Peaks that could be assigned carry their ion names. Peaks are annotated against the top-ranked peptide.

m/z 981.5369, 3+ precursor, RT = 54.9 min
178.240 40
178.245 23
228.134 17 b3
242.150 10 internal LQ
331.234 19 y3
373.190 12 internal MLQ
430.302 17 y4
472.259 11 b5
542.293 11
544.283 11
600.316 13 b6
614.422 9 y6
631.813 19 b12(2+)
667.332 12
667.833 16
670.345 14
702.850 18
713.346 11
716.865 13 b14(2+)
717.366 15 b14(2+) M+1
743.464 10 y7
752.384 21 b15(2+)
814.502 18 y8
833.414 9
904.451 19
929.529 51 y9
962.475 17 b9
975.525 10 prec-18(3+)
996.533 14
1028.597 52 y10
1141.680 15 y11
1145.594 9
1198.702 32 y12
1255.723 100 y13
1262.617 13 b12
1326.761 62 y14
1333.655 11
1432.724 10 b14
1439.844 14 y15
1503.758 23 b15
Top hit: VAGMLQSFQGKDVAAIAGGLVDAEALVALK
Posterior probability: 95%
Modifications: none
Molecular formula: C131H220N34O40S
Precursor mass error: -2.0 ppm
Explained intensity: 73%
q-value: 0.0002
Protein: NADH-ubiquinone oxidoreductase 75 kDa subunit, mitochondrial (NDUFS1, P28331)
Position in protein: 326-355
Organism: Homo sapiens
Observed mass: 2941.589 Da
Order not shown by the fragments: V1-G3, M4-L5, S7-Q9, G10-D12, V13-A14, A25-L26, A28-K30

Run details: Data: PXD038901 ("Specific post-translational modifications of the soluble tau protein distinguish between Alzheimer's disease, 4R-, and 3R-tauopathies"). Taxon: Homo sapiens. Sample conditions: material: post mortem brain cortex. The protease used was trypsin. Acquisition: HCD on Orbitrap Fusion Lumos.